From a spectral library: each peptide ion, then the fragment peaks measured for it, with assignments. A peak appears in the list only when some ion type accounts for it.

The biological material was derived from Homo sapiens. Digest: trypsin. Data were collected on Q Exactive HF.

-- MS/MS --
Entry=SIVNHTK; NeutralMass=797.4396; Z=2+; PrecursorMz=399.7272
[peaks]
110.072|0.14 <Imm-H>
129.102|0.29 <y1-H2O>
130.087|0.07 <y1-NH3>
147.113|0.10 <y1>
173.129|1.00 <a2>
201.123|0.16 <b2>
239.113|0.05 <internal-HT>
248.160|0.04 <y2>
252.110|0.05 <internal-NH>
351.176|0.07 <internal-VNH>
353.159|0.03 <internal-NHT>
367.210|0.07 <y3-H2O>
385.219|0.09 <y3>
452.224|0.06 <internal-VNHT>
499.263|0.08 <y4>
580.323|0.04 <y5-H2O>
581.306|0.07 <y5-NH3>
598.331|0.26 <y5>
Estimated probability: 98%

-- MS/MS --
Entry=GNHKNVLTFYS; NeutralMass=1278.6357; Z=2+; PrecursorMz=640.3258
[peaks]
110.072|0.17 <Imm-H>
120.081|0.41 <Imm-F>
136.076|1.00 <Imm-Y>
214.119|0.03 <internal-NV>
221.128|0.16 <internal-TF-CO>
249.124|0.06 <internal-TF>
251.102|0.05 <y2-H2O>
269.113|0.31 <y2>
283.143|0.24 <internal-FY-CO>
291.119|0.06 <b3-H2O>
309.129|0.04 <b3>
311.138|0.03 <internal-FY>
382.215|0.04 <b7++>
423.729|0.05 <b8-H2O++>
437.225|0.04 <b4>
497.270|0.03 <b9-H2O++>
506.273|0.03 <b9++>
551.271|0.04 <b5>
633.308|0.03 <b6-NH3>
650.329|0.11 <b6>
763.418|0.07 <b7>
864.471|0.06 <b8>
Estimated probability: 99%